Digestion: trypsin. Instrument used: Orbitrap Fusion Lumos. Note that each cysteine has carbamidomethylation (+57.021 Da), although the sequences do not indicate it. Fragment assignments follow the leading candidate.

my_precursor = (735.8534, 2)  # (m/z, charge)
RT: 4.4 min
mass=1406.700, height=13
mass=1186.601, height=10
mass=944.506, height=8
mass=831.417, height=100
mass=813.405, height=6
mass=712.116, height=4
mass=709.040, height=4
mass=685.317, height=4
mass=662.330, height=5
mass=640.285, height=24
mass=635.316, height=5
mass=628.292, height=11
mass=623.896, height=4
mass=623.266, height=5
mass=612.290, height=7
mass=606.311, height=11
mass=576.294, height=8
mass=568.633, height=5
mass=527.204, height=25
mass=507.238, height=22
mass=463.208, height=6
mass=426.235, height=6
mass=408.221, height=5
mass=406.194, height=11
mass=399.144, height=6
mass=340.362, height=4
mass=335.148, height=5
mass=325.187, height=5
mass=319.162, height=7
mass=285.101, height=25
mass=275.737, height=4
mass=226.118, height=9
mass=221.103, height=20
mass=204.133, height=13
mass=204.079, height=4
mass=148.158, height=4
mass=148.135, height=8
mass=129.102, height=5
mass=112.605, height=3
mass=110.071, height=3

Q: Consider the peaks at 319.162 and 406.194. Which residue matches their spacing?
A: The spacing of 87.032 matches serine (S), whose residue mass is 87.032.

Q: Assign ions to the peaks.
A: 204.133 y2, 319.162 y3, 406.194 y4, 507.238 y5, 606.311 y6, 831.417 y8, 944.506 y9, 1186.601 y11, 662.330 y12^2, 285.101 b2, 399.144 b3, 527.204 b4, 640.285 b5, 129.102 y1-18, 813.405 y8-18, 221.103 b2-64, 335.148 b3-64, 623.266 b5-17, 612.290 a5, 226.118 PQ internal, 325.187 PQV internal, 426.235 PQVT internal, 628.292 PQVTSD internal, 110.071 immonium H

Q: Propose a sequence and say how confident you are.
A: M[Oxidation]HNQIPQVTSDGK (prob. 0.99)

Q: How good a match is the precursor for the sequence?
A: theoretical_mz=735.8539; error=-0.7 ppm.